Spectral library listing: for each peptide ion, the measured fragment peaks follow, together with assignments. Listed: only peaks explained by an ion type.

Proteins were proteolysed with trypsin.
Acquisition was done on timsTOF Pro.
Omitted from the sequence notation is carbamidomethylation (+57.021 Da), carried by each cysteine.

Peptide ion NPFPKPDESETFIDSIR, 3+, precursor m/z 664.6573
375.23 21 y3
490.26 70 y4
525.26 9 y9-18^2
603.34 100 y5
654.30 7 int(PKPDES)
658.98 8 prec-17^3
750.41 60 y6
817.40 10 y14^2
817.90 14 y14^2 iso1
851.45 46 y7
890.93 7 y15^2
980.49 9 y8
Confidence in the match: 99%

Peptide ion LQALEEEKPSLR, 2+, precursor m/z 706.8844
313.18 64 b3
472.28 58 y4
542.28 22 y9-17^2
577.80 27 y10-17^2
586.31 27 y10^2
600.37 71 y5
641.83 22 y11-17^2
813.38 40 b7
858.46 44 y7
987.50 100 y8
1100.59 81 y9
1171.62 100 y10
Confidence in the match: 99%